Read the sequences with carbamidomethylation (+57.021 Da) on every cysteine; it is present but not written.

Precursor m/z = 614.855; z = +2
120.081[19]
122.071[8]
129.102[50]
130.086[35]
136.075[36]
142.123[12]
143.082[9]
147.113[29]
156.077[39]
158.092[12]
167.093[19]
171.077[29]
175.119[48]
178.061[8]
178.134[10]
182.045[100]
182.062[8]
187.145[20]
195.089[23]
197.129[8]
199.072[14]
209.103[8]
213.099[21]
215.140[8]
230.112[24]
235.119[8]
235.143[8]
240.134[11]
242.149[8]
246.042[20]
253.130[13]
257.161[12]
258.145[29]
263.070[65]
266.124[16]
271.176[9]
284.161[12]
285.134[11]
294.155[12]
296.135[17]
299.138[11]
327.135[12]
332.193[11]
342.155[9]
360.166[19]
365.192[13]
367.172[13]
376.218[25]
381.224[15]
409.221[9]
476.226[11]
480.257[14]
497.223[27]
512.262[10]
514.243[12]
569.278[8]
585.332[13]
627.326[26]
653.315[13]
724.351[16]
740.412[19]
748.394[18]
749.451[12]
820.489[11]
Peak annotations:
147.113  y(1)+
376.218  y(3)+
749.451  y(6)+
820.489  y(7)+
215.140  b(2)+
409.221  b(4)+
480.257  b(5)+
627.326  b(6)+
740.412  b(7)+
129.102  y(1)-H2O+
130.086  y(1)-NH3+
257.161  y(2)-H2O+
258.145  y(2)-NH3+
197.129  b(2)-H2O+
187.145  a(2)+
381.224  a(4)+
266.124  int(GHA)
296.135  int(TGH)
367.172  int(TGHA)
120.081  immonium F
Sequence: ITGHAFLLTQK - confident, 99%
PTMs: none; Chemical formula: C57H93N15O15; Theoretical neutral mass: 1227.6976 Da; Matched intensity: 32%; Bonds covered: 7 of 10; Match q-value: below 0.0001; Source protein: Tellurite resistance protein (terC, B4EW73); Location: 183-193; Protein's organism: Proteus mirabilis; Residues whose order the peaks leave open: I1-T2, G3-H4, T9-Q10

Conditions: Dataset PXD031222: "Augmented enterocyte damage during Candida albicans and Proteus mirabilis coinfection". The study's record names Candida albicans and Proteus mirabilis HI4320. Recorded for this sample: strain: HI4320; medium: KBM cell culture medium; treatment: none (unconditioned medium); time: 5 h. Proteins were cut into peptides with trypsin. Spectrometer: Q Exactive HF.